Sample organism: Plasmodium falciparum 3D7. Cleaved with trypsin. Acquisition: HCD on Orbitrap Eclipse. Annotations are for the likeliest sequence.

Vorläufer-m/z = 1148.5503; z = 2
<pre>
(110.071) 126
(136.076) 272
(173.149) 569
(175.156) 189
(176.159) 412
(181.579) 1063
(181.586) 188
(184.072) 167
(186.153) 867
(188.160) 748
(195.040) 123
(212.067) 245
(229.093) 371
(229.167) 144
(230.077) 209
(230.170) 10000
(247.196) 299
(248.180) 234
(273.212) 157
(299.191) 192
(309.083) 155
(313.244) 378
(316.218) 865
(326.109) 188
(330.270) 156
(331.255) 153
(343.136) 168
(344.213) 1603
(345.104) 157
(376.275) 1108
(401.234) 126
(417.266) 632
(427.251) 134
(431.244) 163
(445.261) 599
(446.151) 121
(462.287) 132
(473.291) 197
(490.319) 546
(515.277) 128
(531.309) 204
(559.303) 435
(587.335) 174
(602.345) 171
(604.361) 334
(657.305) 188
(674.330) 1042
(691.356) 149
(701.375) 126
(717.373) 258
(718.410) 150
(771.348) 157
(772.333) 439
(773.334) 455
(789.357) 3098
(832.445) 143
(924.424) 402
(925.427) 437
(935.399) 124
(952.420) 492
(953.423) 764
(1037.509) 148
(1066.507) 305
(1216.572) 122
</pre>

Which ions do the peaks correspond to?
[(136.076, "immonium Y"), (230.170, "tag ion"), (316.218, "a1"), (343.136, "int NNN"), (344.213, "b1"), (345.104, "int NDD"), (376.275, "y1"), (417.266, "a2"), (427.251, "b2-H2O"), (445.261, "b2"), (446.151, "int TNDD"), (473.291, "y2-NH3"), (490.319, "y2"), (531.309, "a3"), (559.303, "b3"), (587.335, "y3-NH3"), (604.361, "y3"), (657.305, "b4-NH3"), (674.330, "b4"), (701.375, "y4-NH3"), (718.410, "y4"), (771.348, "b5-H2O"), (772.333, "b5-NH3"), (789.357, "b5"), (832.445, "y5"), (924.424, "a6"), (925.427, "a6 iso1"), (935.399, "b6-NH3"), (952.420, "b6")]

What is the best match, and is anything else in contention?
(+229.16)-NTNDDYIGNNNNNNNK(+229.16) (0.99)

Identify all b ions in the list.
b1, b2, b3, b4, b5 and b6.